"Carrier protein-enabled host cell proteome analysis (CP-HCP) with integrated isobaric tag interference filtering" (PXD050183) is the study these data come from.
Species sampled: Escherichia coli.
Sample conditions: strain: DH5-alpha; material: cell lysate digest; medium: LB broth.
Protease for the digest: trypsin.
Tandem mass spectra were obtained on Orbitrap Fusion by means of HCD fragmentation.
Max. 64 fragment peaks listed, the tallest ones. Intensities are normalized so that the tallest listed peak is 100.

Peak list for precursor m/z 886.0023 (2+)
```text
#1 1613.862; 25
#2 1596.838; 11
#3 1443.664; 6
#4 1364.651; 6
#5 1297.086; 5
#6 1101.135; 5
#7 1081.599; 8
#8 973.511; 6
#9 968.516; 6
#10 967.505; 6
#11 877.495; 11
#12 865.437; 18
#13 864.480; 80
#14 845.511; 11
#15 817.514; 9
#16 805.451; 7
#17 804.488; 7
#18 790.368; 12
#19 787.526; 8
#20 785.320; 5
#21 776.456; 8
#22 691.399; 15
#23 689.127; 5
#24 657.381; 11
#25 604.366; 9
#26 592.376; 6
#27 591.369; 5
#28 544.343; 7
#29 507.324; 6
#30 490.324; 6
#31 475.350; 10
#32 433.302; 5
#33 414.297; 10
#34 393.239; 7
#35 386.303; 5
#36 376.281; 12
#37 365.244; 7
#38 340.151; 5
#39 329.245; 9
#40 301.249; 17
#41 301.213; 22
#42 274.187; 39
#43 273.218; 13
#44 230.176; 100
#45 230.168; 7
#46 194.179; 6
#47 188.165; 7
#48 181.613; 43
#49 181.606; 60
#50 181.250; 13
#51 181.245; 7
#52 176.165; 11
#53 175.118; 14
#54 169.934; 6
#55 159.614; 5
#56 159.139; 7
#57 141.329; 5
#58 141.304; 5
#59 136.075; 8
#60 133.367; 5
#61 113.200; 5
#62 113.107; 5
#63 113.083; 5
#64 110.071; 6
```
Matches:
- [+229.1629]-AIENFYISNNK[+229.1629] | 0.90
Molecular formula: C75[13C]8H129N17[15N]2O23; Theoretical neutral mass: 1769.9718 Da; Share of listed intensity explained: 17%; Protein match: Aspartate ammonia-lyase (aspA, Q8XDS0); Protein's organism: Escherichia coli; Neutral mass: 1769.990 Da; Stretches of unproven order: E3-N4, F5-Y6
Explained peaks:
376.28  y(1)
490.32  y(2)
604.37  y(3)
691.40  y(4)
804.49  y(5)
301.21  b(1)
414.30  b(2)
657.38  b(4)
967.51  b(6)
273.22  a(1)
386.30  a(2)
877.50  prec-17^2
136.08  Y immonium
968.52  b(6) M+1